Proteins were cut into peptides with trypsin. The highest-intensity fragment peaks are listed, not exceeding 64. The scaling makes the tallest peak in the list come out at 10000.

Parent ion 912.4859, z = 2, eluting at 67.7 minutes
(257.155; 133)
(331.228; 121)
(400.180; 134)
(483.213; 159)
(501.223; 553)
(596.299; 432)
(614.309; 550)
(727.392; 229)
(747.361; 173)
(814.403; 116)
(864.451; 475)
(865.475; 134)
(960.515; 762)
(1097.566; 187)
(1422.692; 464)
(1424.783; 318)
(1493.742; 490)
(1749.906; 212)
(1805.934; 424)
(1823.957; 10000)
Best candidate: (cam)-NLDTLLHPQFDAAALK
Confidence: possible
Observed mass: 1822.957 Da
What each peak is: a2 at 257.16, y3 at 331.23, b3 at 400.18, b4-H2O at 483.21, b4 at 501.22, b5-H2O at 596.30, b5 at 614.31, b6 at 727.39, b13^2 at 747.36, b7 at 864.45, y9 at 960.52, y10 at 1097.57, b12 at 1422.69, y13 at 1424.78, b13 at 1493.74, parent at 1823.96